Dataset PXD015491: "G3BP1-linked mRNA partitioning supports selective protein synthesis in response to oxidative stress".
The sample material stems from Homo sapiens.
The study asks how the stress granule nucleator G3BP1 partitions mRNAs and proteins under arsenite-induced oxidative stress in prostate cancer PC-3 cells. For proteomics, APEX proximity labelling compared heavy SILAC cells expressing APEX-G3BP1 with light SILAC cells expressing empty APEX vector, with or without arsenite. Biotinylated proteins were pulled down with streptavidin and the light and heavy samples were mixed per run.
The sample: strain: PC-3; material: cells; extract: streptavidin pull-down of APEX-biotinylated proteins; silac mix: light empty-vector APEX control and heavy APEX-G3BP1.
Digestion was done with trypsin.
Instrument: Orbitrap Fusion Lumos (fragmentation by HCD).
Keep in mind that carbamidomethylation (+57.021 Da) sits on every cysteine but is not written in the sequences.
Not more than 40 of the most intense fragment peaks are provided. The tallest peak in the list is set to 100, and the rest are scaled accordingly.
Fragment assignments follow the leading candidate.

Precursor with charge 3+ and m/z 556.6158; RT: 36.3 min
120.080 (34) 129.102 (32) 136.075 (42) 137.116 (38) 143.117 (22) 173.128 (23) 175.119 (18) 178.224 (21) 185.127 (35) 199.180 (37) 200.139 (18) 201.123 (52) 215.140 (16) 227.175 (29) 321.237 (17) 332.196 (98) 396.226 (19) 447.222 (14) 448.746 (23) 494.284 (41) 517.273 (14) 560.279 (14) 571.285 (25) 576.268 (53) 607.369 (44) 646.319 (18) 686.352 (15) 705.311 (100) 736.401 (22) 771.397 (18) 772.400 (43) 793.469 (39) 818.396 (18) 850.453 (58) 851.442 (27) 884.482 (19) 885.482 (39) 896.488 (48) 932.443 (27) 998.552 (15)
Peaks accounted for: 185.127 (y_1 +R[Label:13C(6)15N(4)]), 332.196 (y_2 +F), 447.222 (y_3 +D), 576.268 (y_4 +E), 705.311 (y_5 +E), 818.396 (y_6 +I), 932.443 (y_7 +N), 494.284 (b_5), 607.369 (b_6 +I), 850.453 (b_8 +EN), 120.080 (imm(F))
Peptide candidates:
  K[Label:13C(6)15N(2)]AGTQIENIEEDFR[Label:13C(6)15N(4)] - confident
Share of listed intensity explained: 41%; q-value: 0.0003; Order taken from the database: K1-Q5